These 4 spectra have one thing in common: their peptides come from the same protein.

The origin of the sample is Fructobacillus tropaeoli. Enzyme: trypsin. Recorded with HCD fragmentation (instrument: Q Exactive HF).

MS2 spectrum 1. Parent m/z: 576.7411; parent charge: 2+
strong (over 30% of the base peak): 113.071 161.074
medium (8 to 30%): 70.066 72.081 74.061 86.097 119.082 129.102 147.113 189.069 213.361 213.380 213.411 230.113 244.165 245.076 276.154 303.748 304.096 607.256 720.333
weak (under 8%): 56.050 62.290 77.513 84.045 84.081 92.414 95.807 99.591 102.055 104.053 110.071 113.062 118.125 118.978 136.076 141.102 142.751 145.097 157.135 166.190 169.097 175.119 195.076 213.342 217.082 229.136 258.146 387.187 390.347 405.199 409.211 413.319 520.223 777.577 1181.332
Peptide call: GMDELSDEEK (0.99)
What each peak is:
mz,ion
84.045,imm. E-H2O
84.081,imm. K-NH3
86.097,imm. L/I
102.055,imm. E
104.053,imm. M
129.102,y1-H2O+
147.113,y1+
161.074,a2+
189.069,b2+
258.146,y2-H2O+
276.154,y2+
304.096,b3+
387.187,y3-H2O+
405.199,y3+
520.223,y4+
607.256,y5+
720.333,y6+

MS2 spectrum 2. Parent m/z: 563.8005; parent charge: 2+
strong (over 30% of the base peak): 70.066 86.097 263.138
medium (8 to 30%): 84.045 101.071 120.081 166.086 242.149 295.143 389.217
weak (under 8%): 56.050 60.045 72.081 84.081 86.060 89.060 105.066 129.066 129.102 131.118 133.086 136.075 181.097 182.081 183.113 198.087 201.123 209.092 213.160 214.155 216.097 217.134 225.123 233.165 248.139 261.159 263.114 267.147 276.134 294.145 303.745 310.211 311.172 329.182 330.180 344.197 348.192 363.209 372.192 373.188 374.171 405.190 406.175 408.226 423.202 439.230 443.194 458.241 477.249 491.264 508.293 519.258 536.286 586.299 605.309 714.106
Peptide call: IQFFLSQPF (0.95)
What each peak is:
mz,ion
60.045,imm. S
70.066,imm. P
84.045,imm. Q-NH3
86.097,imm. L/I
101.071,imm. Q
120.081,imm. F
166.086,y1+
183.113,LS-H2O internal
198.087,SQ-H2O internal
201.123,LS internal
214.155,a2+
216.097,SQ internal
225.123,b2-NH3+
233.165,FL-CO internal
242.149,b2+
248.139,QF-CO internal
261.159,FL internal
263.138,y2+
267.147,FF-CO internal
276.134,QF internal
295.143,FF internal
311.172,LSQ-H2O internal
329.182,LSQ internal
330.180,FLS-H2O internal
348.192,FLS internal
372.192,b3-NH3+
373.188,y3-H2O+
374.171,y3-NH3+
389.217,b3+
408.226,FFL internal
423.202,QFF internal
508.293,a4+
519.258,b4-NH3+
536.286,b4+

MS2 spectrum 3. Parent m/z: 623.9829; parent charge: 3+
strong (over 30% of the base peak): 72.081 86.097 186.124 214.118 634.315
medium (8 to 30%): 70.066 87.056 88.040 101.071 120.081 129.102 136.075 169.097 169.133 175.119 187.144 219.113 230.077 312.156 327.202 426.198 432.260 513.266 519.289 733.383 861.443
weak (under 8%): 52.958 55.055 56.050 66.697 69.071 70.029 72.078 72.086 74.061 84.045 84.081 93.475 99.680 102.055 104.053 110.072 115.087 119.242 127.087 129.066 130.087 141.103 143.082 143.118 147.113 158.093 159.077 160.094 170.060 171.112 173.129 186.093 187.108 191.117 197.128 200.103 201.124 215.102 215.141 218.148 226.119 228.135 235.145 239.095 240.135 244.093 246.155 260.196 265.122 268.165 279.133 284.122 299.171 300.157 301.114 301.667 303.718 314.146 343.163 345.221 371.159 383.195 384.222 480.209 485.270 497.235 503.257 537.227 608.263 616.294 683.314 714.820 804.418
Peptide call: NVLGEPVDNAGAVDSSVAR (0.99)
What each peak is:
mz,ion
70.066,imm. P
72.081,imm. V
84.045,imm. E-H2O
86.097,imm. L/I
87.056,a1+
88.040,imm. D
101.071,AG-CO internal
102.055,imm. E
129.066,AG internal
143.118,LG-CO internal
158.093,y1-NH3+
169.097,SV-H2O internal
169.133,PV-CO internal
171.112,LG internal
175.119,y1+
186.124,a2+
187.108,SV internal
197.128,PV internal
200.103,AGA internal
214.118,b2+
215.102,VD internal
228.135,GAV internal
230.077,DN internal
246.155,y2+
284.122,GEP internal
299.171,AGAV internal
300.157,LGE internal
301.114,DNA internal
312.156,PVD internal
314.146,NAGA internal
327.202,b3+
343.163,GAVD internal
345.221,y3+
383.195,GEPV internal
384.222,b4+
426.198,PVDN internal
432.260,y4+
485.270,a5+
497.235,PVDNA internal
513.266,b5+
519.289,y5+
634.315,y6+
733.383,y7+
804.418,y8+
861.443,y9+

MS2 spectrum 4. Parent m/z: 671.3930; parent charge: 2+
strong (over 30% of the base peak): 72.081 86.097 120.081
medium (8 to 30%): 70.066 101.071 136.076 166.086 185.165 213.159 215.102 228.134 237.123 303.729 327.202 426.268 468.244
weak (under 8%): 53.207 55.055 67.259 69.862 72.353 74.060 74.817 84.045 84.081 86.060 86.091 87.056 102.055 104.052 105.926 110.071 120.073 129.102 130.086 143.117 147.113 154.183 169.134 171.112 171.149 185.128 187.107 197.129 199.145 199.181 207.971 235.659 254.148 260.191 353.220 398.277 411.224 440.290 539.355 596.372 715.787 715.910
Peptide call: VVQVIGPVVDVAF (0.99)
What each peak is:
mz,ion
70.066,imm. P
72.081,imm. V
84.045,imm. Q-NH3
86.097,imm. L/I
101.071,imm. Q
120.081,imm. F
143.117,IG-CO internal
166.086,y1+
169.134,PV-CO internal
171.112,IG internal
171.149,a2+
185.165,VI-CO internal
187.107,VD-CO internal
197.129,PV internal
199.145,b2+
213.159,VI internal
215.102,VD internal
228.134,VQ internal
237.123,y2+
254.148,GPV internal
327.202,b3+
353.220,GPVV internal
398.277,a4+
411.224,PVVD internal
426.268,b4+
539.355,b5+
596.372,b6+

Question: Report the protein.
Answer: ATP synthase subunit beta (atpD, A0A3F3H0Q5).

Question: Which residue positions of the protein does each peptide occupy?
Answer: VVQVIGPVVDVAF (6-18), NVLGEPVDNAGAVDSSVAR (92-110), GMDELSDEEK (383-392), IQFFLSQPF (401-409).

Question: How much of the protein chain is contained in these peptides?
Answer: Of the 466 residues in the protein, the peptides cover 51, or 11%.